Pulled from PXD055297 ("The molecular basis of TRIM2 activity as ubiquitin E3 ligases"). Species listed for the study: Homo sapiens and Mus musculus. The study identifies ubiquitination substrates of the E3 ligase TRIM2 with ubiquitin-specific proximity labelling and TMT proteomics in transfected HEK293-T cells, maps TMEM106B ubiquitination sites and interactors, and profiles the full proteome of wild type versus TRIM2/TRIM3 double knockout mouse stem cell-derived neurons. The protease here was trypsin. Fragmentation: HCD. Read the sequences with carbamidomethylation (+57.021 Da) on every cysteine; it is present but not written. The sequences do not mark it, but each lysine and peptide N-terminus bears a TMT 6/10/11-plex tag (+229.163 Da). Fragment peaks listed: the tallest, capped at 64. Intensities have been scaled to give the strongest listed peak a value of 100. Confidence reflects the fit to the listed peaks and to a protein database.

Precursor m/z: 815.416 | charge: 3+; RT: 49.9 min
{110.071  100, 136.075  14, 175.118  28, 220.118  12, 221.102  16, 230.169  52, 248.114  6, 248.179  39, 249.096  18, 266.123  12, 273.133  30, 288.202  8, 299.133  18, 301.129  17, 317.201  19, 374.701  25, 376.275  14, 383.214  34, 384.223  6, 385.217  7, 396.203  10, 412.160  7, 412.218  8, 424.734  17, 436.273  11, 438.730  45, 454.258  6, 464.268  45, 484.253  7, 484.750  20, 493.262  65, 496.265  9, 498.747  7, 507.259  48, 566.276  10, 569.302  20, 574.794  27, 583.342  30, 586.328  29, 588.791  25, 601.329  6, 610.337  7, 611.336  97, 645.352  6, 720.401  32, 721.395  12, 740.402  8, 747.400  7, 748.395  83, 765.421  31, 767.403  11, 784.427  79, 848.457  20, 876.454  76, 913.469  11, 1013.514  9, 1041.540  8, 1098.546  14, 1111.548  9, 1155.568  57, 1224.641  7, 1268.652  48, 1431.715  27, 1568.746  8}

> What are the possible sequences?
SFFHQHYLGGQEPTPSNIR
Assignment confidence: near certain

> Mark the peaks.
immonium H = 110.071, immonium Y = 136.075, y1 = 175.118, cleaved tag = 230.169, int. HQ = 266.123, int. HY-CO = 273.133, y2 = 288.202, int. PSN = 299.133, int. HY = 301.129, b1 = 317.201, b4(2+) = 374.701, y3-NH3 = 385.217, int. PSNI = 412.218, a2 = 436.273, b5(2+) = 438.730, b2 = 464.268, b6-NH3(2+) = 498.747, b6(2+) = 507.259, y5-NH3 = 569.302, a3 = 583.342, y5 = 586.328, b7(2+) = 588.791, b3 = 611.336, a4 = 720.401, b4 = 748.395, y7-NH3 = 767.403, y7 = 784.427, a5 = 848.457, b5 = 876.454, y8 = 913.469, b6 = 1013.514, y10 = 1098.546, y11 = 1155.568, y12 = 1268.652, y13 = 1431.715

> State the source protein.
Large proline-rich protein BAG6 (BAG6, P46379, Homo sapiens), residues 787 to 805; it is shared, with other genes numbering 1.